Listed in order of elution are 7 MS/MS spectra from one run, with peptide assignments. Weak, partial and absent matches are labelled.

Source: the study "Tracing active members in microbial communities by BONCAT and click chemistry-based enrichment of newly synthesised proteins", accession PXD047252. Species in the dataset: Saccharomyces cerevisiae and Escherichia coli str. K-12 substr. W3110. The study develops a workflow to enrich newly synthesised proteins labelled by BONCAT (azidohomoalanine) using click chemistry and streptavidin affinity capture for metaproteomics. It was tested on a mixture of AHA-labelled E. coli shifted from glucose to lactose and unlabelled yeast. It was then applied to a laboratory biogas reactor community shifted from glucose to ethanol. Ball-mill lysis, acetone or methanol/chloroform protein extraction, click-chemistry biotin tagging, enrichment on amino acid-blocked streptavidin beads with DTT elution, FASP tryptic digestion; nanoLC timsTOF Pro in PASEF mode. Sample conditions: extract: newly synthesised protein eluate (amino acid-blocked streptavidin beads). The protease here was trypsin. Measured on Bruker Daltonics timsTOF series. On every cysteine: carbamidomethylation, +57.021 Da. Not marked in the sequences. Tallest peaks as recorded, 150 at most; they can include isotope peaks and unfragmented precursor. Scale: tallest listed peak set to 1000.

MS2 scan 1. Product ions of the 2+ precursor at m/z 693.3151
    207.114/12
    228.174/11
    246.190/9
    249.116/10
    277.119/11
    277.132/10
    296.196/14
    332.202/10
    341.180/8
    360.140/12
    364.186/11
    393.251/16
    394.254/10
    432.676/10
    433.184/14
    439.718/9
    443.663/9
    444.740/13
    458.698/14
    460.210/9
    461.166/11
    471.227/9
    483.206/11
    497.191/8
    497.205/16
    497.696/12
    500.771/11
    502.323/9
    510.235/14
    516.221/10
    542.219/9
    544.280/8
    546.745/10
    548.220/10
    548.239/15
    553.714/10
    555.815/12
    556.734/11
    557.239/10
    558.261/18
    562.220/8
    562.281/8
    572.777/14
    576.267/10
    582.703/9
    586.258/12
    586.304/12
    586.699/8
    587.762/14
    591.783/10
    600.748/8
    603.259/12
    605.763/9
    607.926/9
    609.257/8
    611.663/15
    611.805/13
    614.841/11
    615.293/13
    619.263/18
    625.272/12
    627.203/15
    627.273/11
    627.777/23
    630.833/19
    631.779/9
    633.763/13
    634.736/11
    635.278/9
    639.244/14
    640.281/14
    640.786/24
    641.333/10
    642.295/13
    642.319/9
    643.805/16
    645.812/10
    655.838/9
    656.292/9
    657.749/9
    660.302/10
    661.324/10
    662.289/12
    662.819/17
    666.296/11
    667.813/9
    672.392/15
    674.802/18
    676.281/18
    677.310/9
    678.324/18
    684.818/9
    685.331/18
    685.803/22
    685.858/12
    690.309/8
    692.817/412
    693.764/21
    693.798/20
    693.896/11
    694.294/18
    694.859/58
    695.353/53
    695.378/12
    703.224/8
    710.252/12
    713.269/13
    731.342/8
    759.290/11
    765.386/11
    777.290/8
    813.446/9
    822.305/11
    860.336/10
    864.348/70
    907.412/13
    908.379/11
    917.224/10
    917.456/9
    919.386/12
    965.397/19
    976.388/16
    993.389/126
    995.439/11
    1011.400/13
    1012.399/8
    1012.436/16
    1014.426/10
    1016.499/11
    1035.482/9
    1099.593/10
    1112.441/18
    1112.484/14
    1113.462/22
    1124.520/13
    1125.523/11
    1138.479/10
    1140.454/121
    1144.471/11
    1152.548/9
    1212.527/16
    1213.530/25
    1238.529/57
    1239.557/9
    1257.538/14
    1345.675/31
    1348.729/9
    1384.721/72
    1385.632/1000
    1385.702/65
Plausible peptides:
1. YARDENDEFVK: less likely
Fragment annotation: 207.114 = a2 | 393.251 = y3 | 432.676 = b7^2+ | 497.205 = b8^2+ | 562.220 = b9-NH3^2+ | 576.267 = y9^2+ | 635.278 = b5 | 684.818 = prec-NH3^2+ | 864.348 = b7 | 965.397 = a8 | 993.389 = b8 | 995.439 = y8 | 1140.454 = b9 | 1385.632 = prec

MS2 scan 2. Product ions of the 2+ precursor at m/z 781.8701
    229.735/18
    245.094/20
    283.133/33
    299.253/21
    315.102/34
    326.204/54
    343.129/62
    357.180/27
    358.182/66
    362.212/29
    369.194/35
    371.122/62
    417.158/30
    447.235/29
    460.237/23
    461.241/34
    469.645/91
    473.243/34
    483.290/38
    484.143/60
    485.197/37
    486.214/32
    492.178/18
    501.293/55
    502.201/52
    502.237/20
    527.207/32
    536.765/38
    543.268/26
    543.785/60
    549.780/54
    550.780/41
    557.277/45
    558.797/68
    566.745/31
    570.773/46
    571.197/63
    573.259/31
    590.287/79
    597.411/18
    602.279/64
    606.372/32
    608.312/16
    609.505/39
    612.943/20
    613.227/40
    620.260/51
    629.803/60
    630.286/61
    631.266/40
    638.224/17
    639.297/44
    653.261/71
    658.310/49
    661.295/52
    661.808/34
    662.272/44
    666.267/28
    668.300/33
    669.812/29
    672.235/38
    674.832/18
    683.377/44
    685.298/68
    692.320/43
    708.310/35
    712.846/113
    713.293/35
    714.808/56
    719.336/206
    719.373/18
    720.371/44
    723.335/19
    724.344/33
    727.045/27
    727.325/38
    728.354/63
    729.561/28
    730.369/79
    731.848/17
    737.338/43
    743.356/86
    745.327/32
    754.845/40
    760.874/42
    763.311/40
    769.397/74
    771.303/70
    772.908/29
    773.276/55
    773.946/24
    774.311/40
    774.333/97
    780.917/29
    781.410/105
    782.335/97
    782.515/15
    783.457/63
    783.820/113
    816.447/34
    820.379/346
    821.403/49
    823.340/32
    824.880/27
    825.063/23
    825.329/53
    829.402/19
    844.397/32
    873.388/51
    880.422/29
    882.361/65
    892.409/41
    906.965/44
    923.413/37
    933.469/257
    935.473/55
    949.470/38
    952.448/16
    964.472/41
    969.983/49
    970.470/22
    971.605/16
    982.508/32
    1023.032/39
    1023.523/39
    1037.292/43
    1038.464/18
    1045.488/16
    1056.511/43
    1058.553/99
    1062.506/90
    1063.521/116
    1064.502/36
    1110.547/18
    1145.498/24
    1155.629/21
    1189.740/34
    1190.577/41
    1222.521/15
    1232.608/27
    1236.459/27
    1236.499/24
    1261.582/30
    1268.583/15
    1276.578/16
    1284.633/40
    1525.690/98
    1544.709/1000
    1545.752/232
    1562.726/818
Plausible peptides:
1. QDSGLEITEENATR: highly likely
Monoisotopic mass: 1561.7220 Da
Intensity explained: 23%
Residues the ladder does not order: Q1-S3, G4-L5, N11-R14
Fragment annotation: 371.122 = b4-NH3 | 461.241 = y4 | 573.259 = y5-NH3 | 590.287 = y5 | 719.336 = y6 | 743.356 = b7 | 820.379 = y7 | 844.397 = b8 | 933.469 = y8 | 1045.488 = y9-NH3 | 1062.506 = y9 | 1232.608 = y11 | 1562.726 = prec

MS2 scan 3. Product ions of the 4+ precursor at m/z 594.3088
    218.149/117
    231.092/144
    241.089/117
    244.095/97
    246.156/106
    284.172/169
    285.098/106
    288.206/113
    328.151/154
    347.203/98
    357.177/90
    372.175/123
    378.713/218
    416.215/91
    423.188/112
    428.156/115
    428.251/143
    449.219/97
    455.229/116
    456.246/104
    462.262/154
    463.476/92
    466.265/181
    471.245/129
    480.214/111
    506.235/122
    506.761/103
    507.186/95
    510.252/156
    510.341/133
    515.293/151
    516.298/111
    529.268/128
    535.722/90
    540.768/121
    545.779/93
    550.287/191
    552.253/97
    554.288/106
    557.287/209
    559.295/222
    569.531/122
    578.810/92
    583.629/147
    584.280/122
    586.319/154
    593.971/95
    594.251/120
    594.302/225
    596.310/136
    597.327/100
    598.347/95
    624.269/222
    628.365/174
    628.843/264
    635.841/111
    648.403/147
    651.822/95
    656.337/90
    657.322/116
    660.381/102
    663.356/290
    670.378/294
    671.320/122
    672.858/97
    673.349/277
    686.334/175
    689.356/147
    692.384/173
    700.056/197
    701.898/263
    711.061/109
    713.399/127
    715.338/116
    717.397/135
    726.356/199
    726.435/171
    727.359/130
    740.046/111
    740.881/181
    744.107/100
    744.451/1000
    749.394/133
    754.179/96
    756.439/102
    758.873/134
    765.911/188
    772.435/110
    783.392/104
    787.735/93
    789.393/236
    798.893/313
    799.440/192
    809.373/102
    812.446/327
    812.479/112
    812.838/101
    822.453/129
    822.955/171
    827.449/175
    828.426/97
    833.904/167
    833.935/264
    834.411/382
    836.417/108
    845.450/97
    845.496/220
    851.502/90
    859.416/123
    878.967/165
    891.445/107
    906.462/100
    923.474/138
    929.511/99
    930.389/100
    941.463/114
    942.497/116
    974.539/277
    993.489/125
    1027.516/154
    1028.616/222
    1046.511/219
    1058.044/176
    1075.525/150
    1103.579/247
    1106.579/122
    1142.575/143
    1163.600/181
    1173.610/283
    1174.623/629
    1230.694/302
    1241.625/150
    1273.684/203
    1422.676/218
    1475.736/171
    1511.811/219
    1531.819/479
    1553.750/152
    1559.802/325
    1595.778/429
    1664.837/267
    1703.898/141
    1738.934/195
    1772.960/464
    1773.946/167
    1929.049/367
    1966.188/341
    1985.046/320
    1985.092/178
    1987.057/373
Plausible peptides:
1. ASTEGGVEIEKVAEETPHLIHK: almost certain
Monoisotopic mass: 2373.2176 Da
Intensity explained: 21%
Residues the ladder does not order: A1-T3, E4-G5, G6-V7, E10-K11, P17-H18, H21-K22
Fragment annotation: 284.172 = y2 | 328.151 = int ETP | 372.175 = int EIE | 428.251 = int EKVA | 471.245 = int VEIE | 510.341 = y4 | 578.810 = y10-H2O^2+ | 598.347 = int PHLIH | 628.843 = y11-NH3^2+ | 692.384 = y12-H2O^2+ | 744.451 = y6 | 765.911 = y13^2+ | 822.453 = y14^2+ | 822.955 = y14^2+ isotope | 845.496 = y7 | 974.539 = y8 | 1058.044 = y19^2+ | 1103.579 = y9 | 1174.623 = y10 | 1273.684 = y11 | 1772.960 = y15 | 1929.049 = y17

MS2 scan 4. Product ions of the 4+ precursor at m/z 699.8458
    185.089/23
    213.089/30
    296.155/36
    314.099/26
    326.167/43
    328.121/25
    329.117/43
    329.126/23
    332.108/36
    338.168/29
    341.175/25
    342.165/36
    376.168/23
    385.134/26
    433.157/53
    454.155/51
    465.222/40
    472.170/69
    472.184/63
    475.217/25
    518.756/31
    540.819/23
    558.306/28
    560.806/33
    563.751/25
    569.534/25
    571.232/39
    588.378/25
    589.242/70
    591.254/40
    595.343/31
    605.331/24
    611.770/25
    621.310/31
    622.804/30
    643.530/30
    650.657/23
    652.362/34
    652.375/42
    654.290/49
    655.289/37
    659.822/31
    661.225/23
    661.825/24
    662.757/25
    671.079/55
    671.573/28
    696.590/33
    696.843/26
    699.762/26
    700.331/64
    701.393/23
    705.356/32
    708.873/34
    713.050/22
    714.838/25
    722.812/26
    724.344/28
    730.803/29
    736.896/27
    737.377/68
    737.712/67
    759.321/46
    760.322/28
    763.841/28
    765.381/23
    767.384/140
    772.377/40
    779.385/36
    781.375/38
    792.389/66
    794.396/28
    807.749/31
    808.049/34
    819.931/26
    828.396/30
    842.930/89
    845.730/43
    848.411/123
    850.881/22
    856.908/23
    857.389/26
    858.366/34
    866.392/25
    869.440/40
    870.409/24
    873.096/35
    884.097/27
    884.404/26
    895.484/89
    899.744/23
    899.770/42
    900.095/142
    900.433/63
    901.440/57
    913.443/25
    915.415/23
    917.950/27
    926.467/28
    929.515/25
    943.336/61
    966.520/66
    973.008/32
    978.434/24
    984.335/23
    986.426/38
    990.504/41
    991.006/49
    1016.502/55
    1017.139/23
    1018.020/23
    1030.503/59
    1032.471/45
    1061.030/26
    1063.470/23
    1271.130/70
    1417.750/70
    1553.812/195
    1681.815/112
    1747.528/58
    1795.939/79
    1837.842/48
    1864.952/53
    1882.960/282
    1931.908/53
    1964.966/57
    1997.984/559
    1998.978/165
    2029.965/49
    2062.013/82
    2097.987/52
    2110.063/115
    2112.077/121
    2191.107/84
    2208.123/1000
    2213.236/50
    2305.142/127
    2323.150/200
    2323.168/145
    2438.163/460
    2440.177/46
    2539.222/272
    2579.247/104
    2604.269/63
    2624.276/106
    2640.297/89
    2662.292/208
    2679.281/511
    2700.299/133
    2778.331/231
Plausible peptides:
1. VGTTDDPIDSLEHHAEIAKDGSFTIK: almost certain
Monoisotopic mass: 2795.3614 Da
Intensity explained: 48%
Residues the ladder does not order: P7-I8, L11-E12, H14-I17, S22-I25
Fragment annotation: 314.099 = int TDD-H2O | 326.167 = int DPI | 332.108 = int TDD | 341.175 = b4-H2O | 433.157 = int TTDD | 571.232 = b6-H2O | 589.242 = b6 | 595.343 = y5 | 652.362 = y6 | 708.873 = y13^2+ | 767.384 = y7 | 781.375 = b8-H2O | 884.097 = b25^3+ | 895.484 = y8 | 899.770 = y25^3+ | 966.520 = y9 | 990.504 = y18-H2O^2+ | 991.006 = y18-H2O^2+ isotope | 1553.812 = y14 | 1795.939 = y16 | 1864.952 = y17-H2O | 1882.960 = y17 | 1997.984 = y18 | 1998.978 = y18 isotope | 2029.965 = b19 | 2191.107 = y20-NH3 | 2208.123 = y20 | 2305.142 = y21-H2O | 2323.150 = y21 | 2438.163 = y22 | 2539.222 = y23 | 2640.297 = y24 | 2679.281 = y25-H2O

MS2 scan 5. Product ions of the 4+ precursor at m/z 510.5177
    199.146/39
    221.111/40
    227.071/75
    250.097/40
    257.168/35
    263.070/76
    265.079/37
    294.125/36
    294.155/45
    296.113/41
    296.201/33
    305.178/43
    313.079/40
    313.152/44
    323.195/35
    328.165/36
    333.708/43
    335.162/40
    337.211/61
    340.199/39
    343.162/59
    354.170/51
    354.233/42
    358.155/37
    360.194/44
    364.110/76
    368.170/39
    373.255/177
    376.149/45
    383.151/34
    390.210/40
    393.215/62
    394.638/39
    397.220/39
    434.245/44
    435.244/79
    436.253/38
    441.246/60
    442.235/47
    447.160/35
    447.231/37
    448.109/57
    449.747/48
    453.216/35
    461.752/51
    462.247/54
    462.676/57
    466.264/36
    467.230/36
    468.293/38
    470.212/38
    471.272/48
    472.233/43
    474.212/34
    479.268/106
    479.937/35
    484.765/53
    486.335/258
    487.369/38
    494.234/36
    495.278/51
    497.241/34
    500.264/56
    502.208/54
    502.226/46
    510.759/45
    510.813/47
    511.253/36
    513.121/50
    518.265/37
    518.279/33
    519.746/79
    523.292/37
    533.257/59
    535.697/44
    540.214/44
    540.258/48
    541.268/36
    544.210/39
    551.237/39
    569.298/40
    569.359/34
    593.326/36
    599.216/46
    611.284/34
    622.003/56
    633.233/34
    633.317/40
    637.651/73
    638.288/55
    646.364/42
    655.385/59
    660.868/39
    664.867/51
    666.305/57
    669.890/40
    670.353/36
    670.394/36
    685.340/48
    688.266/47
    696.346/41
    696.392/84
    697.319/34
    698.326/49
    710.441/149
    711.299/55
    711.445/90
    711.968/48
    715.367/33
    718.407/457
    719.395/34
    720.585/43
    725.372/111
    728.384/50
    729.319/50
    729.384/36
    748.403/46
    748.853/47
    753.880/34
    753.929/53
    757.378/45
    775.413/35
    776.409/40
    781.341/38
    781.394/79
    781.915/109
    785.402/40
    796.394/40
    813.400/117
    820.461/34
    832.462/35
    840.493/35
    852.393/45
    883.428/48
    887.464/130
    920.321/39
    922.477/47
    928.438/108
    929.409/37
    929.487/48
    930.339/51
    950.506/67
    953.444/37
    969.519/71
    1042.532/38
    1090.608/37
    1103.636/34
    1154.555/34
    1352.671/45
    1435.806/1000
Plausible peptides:
1. LM[Oxidation]DIDPTRLEESHIVVR: almost certain
Monoisotopic mass: 2038.0517 Da
Intensity explained: 30%
Residues the ladder does not order: L1-D3, I4-D5, T7-L9, S12-H13, V16-R17
Fragment annotation: 373.255 = y3 | 376.149 = b3 | 468.293 = int PTRL | 479.268 = y12^3+ | 484.765 = y8^2+ | 486.335 = y4 | 660.868 = y11-H2O^2+ | 669.890 = y11^2+ | 670.394 = y11^2+ isotope | 710.441 = y6 | 711.445 = y6 isotope | 718.407 = y12^2+ | 832.462 = y14^2+ | 883.428 = b15^2+ | 950.506 = y8-H2O | 1352.671 = b12-CH4SO | 1435.806 = y12

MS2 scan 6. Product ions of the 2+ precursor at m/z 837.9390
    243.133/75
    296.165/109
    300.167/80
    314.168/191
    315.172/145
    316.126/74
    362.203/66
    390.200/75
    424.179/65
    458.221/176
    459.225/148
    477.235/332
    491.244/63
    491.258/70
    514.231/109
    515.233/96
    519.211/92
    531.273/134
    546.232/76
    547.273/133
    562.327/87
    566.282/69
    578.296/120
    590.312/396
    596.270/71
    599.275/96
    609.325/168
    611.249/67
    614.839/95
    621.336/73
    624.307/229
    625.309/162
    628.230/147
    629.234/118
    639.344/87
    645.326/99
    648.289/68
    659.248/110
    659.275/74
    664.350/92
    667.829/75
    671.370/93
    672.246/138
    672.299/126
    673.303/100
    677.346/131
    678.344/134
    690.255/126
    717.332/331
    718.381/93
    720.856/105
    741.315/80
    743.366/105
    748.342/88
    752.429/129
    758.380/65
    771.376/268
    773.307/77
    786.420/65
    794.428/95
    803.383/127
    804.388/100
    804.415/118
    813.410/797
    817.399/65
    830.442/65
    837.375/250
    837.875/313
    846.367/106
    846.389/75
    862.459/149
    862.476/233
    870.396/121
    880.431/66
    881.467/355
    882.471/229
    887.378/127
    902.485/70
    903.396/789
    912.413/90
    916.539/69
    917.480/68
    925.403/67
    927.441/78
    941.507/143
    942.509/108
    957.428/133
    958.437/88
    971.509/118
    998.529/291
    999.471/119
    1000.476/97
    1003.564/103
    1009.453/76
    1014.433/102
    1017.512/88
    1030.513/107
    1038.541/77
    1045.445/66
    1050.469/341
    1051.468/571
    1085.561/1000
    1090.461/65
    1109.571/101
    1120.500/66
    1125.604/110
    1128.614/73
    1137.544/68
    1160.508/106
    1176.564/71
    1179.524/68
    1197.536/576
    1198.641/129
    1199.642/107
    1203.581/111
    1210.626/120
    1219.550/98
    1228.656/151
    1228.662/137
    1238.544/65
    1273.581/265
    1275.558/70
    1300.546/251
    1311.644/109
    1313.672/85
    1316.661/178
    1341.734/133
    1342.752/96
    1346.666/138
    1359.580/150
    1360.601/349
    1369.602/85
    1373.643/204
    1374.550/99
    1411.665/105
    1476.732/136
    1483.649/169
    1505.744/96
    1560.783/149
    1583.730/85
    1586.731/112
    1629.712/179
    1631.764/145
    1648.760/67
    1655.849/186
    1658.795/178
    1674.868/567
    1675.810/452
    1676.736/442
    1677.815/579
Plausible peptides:
1. VVYDISGKPPATIEW: almost certain
Monoisotopic mass: 1673.8665 Da
Intensity explained: 23%
Residues the ladder does not order: P9-T12, E14-W15
Fragment annotation: 316.126 = y2-H2O | 362.203 = b3 | 477.235 = b4 | 491.258 = y9-NH3^2+ | 590.312 = b5 | 609.325 = int PPATIE | 614.839 = b12^2+ | 671.370 = b13^2+ | 677.346 = b6 | 813.410 = y7 | 862.459 = b8 | 941.507 = y8 | 942.509 = y8 isotope | 998.529 = y9 | 1085.561 = y10 | 1198.641 = y11 | 1199.642 = y11 isotope | 1210.626 = b12-H2O | 1228.656 = b12 | 1313.672 = y12 | 1341.734 = b13 | 1476.732 = y13 | 1674.868 = prec

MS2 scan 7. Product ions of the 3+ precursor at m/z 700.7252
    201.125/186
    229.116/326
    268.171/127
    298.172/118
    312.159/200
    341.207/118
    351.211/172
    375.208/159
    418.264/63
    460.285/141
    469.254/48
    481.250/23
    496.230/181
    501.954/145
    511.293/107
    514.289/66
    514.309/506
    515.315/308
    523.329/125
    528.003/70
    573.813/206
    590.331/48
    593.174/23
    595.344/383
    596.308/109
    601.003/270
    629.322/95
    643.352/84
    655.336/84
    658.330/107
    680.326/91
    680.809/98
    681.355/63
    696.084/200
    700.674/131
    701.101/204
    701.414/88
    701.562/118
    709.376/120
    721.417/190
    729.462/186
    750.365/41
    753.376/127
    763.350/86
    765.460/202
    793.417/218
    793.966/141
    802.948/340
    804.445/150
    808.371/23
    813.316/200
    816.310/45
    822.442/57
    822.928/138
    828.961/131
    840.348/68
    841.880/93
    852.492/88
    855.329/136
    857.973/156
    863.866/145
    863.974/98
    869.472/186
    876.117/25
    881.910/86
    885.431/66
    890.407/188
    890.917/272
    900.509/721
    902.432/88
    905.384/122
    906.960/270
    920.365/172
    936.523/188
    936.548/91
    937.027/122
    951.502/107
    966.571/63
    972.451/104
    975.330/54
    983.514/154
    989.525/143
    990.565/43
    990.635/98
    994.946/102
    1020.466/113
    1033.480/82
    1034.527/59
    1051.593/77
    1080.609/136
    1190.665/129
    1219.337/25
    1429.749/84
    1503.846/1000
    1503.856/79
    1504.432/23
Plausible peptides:
1. DIAPVTPGVAVDLSHIPTAVK: highly likely
Monoisotopic mass: 2099.1627 Da
Intensity explained: 14%
Residues the ladder does not order: D1-I2, A3-V5, P7-A10, D12-L13, H15-I16, T18-K21
Fragment annotation: 201.125 = a2 | 229.116 = b2 | 418.264 = y4 | 590.331 = y11^2+ | 765.460 = y7 | 793.417 = b16^2+ | 802.948 = y16^2+ | 852.492 = y8 | 936.523 = y19^2+ | 937.027 = y19^2+ isotope | 1080.609 = y10 | 1503.856 = y15